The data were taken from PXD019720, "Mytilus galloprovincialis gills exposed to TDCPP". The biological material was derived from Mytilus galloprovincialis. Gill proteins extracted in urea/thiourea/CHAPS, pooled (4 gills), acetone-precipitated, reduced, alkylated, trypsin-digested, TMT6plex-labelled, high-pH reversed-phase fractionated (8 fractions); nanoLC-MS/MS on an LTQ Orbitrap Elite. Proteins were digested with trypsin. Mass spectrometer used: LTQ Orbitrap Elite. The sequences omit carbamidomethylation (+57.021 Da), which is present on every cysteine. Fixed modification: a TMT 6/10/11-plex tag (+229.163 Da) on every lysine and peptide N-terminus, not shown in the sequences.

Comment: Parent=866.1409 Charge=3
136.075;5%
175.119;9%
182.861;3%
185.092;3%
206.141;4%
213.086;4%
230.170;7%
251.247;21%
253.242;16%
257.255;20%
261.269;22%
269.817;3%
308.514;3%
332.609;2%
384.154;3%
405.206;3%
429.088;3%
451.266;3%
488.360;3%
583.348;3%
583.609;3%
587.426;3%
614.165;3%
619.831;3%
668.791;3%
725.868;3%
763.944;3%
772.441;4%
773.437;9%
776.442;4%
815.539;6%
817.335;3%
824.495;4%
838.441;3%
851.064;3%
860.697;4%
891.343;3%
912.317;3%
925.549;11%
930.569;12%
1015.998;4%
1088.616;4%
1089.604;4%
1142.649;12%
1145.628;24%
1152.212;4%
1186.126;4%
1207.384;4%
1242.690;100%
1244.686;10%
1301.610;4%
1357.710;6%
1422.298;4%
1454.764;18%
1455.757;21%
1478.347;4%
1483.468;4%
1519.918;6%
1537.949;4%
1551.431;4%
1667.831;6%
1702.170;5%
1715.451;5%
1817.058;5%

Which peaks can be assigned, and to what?
136.075 immonium Y, 175.119 y1, 185.092 internal DP-28, 213.086 internal DP, 230.170 whole tag, 451.266 y3, 587.426 b1, 815.539 b3, 824.495 y6, 925.549 y7, 930.569 b4, 1088.616 y8, 1142.649 b6, 1145.628 y9, 1242.690 y10, 1357.710 y11, 1454.764 y12, 1455.757 y12 iso1

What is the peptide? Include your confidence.
1. KVEDPDPDPGYTLLFYLR, 99%

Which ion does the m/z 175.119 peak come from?
For m/z 175.119, the assignment is y1: the last residue (R), charge 1+.